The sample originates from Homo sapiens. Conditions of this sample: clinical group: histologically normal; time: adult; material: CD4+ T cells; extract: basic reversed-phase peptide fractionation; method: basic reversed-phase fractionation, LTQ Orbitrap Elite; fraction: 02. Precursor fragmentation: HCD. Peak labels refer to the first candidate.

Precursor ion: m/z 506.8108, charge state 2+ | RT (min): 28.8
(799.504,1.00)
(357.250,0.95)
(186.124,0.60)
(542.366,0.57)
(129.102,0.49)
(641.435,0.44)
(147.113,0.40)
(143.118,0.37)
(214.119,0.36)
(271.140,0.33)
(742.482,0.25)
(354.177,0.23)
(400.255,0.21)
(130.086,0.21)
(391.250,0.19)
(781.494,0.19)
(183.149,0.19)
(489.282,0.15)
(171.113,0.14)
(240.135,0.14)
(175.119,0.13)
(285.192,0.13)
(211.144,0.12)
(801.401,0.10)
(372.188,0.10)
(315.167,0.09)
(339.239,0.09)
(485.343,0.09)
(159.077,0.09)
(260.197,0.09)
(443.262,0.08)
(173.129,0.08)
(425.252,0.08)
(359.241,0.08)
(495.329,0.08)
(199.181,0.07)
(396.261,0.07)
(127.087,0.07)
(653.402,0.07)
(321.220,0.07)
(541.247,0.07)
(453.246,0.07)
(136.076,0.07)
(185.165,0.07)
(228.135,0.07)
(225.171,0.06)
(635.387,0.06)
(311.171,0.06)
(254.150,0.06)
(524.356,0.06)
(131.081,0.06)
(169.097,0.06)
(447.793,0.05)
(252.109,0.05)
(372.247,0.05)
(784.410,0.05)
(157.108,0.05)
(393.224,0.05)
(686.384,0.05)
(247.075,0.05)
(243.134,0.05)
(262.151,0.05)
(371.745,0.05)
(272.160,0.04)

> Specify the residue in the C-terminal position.
Lysine (K)

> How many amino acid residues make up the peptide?
It contains 10 residues.

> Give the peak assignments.
y8	799.504
y3	357.250
a2	186.124
y5	542.366
y1-H2O	129.102
y6	641.435
y1	147.113
int. IG-CO	143.118
b2	214.119
b3	271.140
y7	742.482
b4-H2O	354.177
y8++	400.255
y1-NH3	130.086
y8-H2O++	391.250
y8-H2O	781.494
int. PI-CO	183.149
int. IG	171.113
int. VGK	285.192
int. PI	211.144
b4	372.188
int. GTVG	315.167
y3-H2O	339.239
y4	485.343
int. GT	159.077
y2	260.197
int. GKPI	396.261
y6++	321.220
b5-H2O	453.246
int. IGT-H2O	254.150
int. GT-CO	131.081
y9-H2O++	447.793
y7++	371.745
int. IGT	272.160

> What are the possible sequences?
[Carbamyl]-GIGTVGKPIK, probability 99%

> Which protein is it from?
Protein argonaute-1 (AGO1, Q9UL18), residues 28 to 37.

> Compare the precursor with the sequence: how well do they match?
Referenced to the computed m/z of 506.8111, the error is -0.6 ppm.